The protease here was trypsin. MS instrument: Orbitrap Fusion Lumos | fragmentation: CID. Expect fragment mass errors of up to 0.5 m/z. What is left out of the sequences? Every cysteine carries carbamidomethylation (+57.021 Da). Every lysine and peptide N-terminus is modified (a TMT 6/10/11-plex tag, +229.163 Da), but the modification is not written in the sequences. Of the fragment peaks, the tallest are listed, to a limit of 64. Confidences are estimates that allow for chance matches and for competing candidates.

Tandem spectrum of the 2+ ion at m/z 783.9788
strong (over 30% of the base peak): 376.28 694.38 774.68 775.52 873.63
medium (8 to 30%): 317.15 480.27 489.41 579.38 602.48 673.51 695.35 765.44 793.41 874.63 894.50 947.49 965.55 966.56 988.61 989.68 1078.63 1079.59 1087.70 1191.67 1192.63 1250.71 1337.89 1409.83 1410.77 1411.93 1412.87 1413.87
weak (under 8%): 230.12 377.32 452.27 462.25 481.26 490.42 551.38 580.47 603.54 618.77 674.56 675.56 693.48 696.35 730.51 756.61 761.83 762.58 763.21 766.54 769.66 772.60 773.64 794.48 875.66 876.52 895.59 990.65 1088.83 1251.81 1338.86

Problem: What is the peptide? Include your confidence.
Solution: SYVDVTALLK (99%)

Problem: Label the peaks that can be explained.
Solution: [(317.15, "b(1)"), (376.28, "y(1)"), (377.32, "y(1) 13C"), (452.27, "a(2)"), (462.25, "b(2)-H2O"), (480.27, "b(2)"), (481.26, "b(2) 13C"), (489.41, "y(2)"), (490.42, "y(2) 13C"), (551.38, "a(3)"), (579.38, "b(3)"), (580.47, "b(3) 13C"), (602.48, "y(3)"), (603.54, "y(3) 13C"), (673.51, "y(4)"), (674.56, "y(4) 13C"), (694.38, "b(4)"), (695.35, "b(4) 13C"), (756.61, "y(5)-H2O"), (765.44, "a(5)"), (774.68, "y(5)"), (793.41, "b(5)"), (794.48, "b(5) 13C"), (873.63, "y(6)"), (874.63, "y(6) 13C"), (894.50, "b(6)"), (895.59, "b(6) 13C"), (947.49, "b(7)-H2O"), (965.55, "b(7)"), (966.56, "b(7) 13C"), (988.61, "y(7)"), (989.68, "y(7) 13C"), (1078.63, "b(8)"), (1079.59, "b(8) 13C"), (1087.70, "y(8)"), (1088.83, "y(8) 13C"), (1191.67, "b(9)"), (1192.63, "b(9) 13C"), (1250.71, "y(9)"), (1251.81, "y(9) 13C")]

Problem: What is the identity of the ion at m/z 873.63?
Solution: The signal at m/z 873.63 corresponds to y(6), namely the last 6 residues (VTALLK), charge 1+.

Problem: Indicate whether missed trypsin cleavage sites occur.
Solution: None.